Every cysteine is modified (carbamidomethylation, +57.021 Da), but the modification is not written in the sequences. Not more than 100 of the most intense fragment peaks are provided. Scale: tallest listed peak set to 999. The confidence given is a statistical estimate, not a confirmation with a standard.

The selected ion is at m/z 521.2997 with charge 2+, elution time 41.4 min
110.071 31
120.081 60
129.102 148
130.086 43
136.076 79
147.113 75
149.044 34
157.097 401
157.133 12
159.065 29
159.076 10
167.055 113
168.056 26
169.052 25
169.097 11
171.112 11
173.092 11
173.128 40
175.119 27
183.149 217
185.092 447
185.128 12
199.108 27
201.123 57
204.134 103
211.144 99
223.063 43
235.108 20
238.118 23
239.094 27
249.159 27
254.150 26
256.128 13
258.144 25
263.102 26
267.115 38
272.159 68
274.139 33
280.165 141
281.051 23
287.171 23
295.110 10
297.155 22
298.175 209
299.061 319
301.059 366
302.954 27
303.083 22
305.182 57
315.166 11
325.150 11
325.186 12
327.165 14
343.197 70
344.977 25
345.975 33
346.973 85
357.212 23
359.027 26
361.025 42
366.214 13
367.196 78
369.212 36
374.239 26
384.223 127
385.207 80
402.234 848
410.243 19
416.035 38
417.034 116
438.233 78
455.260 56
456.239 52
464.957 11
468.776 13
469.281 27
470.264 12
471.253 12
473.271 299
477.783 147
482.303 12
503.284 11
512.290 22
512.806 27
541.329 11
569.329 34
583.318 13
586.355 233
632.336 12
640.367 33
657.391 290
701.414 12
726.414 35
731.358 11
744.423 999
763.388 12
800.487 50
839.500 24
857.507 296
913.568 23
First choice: SPISALAPTGK [near certain, 99%]
Mods: none
Precursor error: -1.7 ppm
Share of listed intensity explained: 73%
Bond coverage: 10 of 10
Protein match: Vesicle-associated membrane protein-associated protein B/C (VAPB, O95292)
Taxon: Homo sapiens
Precursor neutral mass: 1040.585 Da
Stretches of unproven order: none
Ion assignments: y8 = 744.423 | y4 = 402.234 | b2 = 185.092 | a2 = 157.097 | y5 = 473.271 | y9 = 857.507 | y7 = 657.391 | y6 = 586.355 | internal PI-CO = 183.149 | b3 = 298.175 | y1-H2O = 129.102 | y10++ = 477.783 | b3-H2O = 280.165 | y4-H2O = 384.223 | y2 = 204.134 | internal PI = 211.144 | b4 = 385.207 | b4-H2O = 367.196 | b5-H2O = 438.233 | y1 = 147.113 | internal SALA = 343.197 | internal ISA = 272.159 | y3 = 305.182 | internal IS = 201.123 | y5-H2O = 455.260 | y1-NH3 = 130.086 | internal IS-CO = 173.128 | internal PISA = 369.212 | y8-H2O = 726.414 | b6 = 569.329 | b7 = 640.367 | internal PT = 199.108 | internal ISA-H2O = 254.150 | y9-H2O = 839.500 | a4 = 357.212 | y3-H2O = 287.171 | internal PTG-H2O = 238.118 | prec-H2O++ = 512.290 | internal APTG = 327.165 | internal PTG = 256.128 | y10-H2O++ = 468.776 | internal AL = 185.128 | internal AL-CO = 157.133 | internal PT-CO = 171.112 | internal AP = 169.097 | internal SA = 159.076

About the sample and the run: Sample species: Homo sapiens. For these spectra the fragmentation method was HCD.